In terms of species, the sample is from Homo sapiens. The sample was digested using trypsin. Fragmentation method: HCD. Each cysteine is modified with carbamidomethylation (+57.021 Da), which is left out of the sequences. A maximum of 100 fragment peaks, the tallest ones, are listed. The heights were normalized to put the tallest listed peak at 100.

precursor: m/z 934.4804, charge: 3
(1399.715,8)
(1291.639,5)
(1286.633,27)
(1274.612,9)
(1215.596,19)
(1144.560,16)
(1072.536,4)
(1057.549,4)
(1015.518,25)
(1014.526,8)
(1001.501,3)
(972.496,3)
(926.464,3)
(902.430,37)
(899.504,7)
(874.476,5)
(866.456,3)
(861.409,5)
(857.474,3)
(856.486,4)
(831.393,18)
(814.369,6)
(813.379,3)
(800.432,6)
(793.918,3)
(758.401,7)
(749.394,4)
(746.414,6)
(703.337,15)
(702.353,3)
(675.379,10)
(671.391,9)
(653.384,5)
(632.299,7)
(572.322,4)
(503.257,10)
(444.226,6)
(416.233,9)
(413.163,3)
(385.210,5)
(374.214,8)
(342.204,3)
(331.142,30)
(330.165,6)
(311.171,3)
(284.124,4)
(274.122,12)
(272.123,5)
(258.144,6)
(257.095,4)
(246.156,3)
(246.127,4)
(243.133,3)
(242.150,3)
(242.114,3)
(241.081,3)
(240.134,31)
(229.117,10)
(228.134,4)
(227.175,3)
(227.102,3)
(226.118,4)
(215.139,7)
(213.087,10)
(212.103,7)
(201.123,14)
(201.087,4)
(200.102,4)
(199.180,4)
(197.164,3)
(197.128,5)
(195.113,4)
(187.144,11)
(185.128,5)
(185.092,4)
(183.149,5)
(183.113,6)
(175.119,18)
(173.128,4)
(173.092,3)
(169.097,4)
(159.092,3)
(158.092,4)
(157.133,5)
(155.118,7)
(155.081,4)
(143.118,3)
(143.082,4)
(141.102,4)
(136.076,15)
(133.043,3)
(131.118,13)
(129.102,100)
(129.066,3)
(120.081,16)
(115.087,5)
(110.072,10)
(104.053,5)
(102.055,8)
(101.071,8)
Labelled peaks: 902.430 -> y8; 240.134 -> int. EK-H2O; 331.142 -> b3; 1286.633 -> y12; 1015.518 -> y9; 1215.596 -> y11; 175.119 -> y1; 831.393 -> y7; 1144.560 -> y10; 703.337 -> y6; 201.123 -> int. VE-CO; 274.122 -> b2; 229.117 -> int. VE; 503.257 -> y4; 1274.612 -> b11; 671.391 -> b6; 416.233 -> a4; 1014.526 -> b9; 101.071 -> immonium Q; 1399.715 -> y13; 374.214 -> y3; 102.055 -> immonium E; 215.139 -> int. EI-CO; 632.299 -> y5; 758.401 -> b13++; 899.504 -> b8; 258.144 -> int. EK; 800.432 -> b7; 444.226 -> b4; 814.369 -> y7-NH3; 185.128 -> int. IA; 104.053 -> immonium M; 385.210 -> int. IAAE; 157.133 -> int. IA-CO; 272.123 -> int. AAE; 115.087 -> int. AA-CO; 653.384 -> b6-H2O; 572.322 -> b5; 200.102 -> int. AQ; 201.087 -> int. AE; 158.092 -> y1-NH3; 143.082 -> int. AA; 246.127 -> a2; 749.394 -> b13-H2O++; 813.379 -> y7-H2O; 243.133 -> int. EI; 1001.501 -> y18++; 246.156 -> y2; 133.043 -> immonium C(cam); 173.092 -> int. AE-CO; 793.918 -> b14++
Candidate sequences:
#1 LCGLKVEVDMEKIAAEIAQAEEQAR (99%)
Modified residues: only the fixed ones | Precursor mass error: +3.4 ppm | Intensity explained: 58% | Bonds covered: 22 of 24 | Source protein: SWI/SNF-related matrix-associated actin-dependent regulator of chromatin subfamily E member 1 (SMARCE1, Q969G3) | Protein positions: 273-297 | Protein's organism: Homo sapiens | Precursor neutral mass: 2800.419 Da | Order taken from the database: L1-C2, M10-E11